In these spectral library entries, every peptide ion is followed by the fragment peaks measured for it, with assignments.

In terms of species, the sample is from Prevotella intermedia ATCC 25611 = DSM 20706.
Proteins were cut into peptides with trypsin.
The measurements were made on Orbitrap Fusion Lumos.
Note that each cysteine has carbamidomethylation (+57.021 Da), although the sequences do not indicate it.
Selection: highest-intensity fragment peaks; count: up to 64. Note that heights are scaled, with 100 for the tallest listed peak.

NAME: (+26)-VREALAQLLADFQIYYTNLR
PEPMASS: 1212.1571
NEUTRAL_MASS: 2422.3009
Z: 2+
(117.003 6)
(120.080 7) "immonium F"
(121.981 5)
(123.202 6)
(128.061 6)
(129.102 7)
(131.886 5)
(136.075 10) "immonium Y"
(156.418 7)
(160.116 7)
(162.138 5)
(167.265 6)
(175.118 43) "y1"
(178.245 23)
(186.561 7)
(198.993 7)
(218.711 7)
(228.134 11) "internal NL"
(239.150 19)
(265.165 11) "b2-17"
(269.757 8)
(345.917 9)
(394.209 11) "b3-17"
(456.804 8)
(465.245 54) "b4-17"
(546.336 9) "b10^2"
(578.328 23) "b5-17"
(595.351 9) "b5"
(621.373 8)
(649.373 16) "b6-17"
(650.062 8)
(689.376 9)
(794.452 11) "b7"
(890.508 12) "b8-17"
(908.539 10)
(942.501 16) "y7"
(1020.624 15) "b9"
(1091.655 13) "b10"
(1149.616 15) "y19^2"
(1190.646 23)
(1203.156 15) "prec-18^2"
(1203.648 35) "prec-17^2"
(1206.681 95) "b11"
(1217.629 100) "y9"
(1332.644 21) "y10"
(1333.665 12)
(1371.750 10)
(1403.695 31) "y11"
(1482.818 11)
(1516.768 20) "y12"
(1567.893 15)
(1594.893 19) "b14"
(1630.865 16)
(1683.890 10)
(1757.938 26) "b15"
(1829.960 11)
END
P(correct): 90%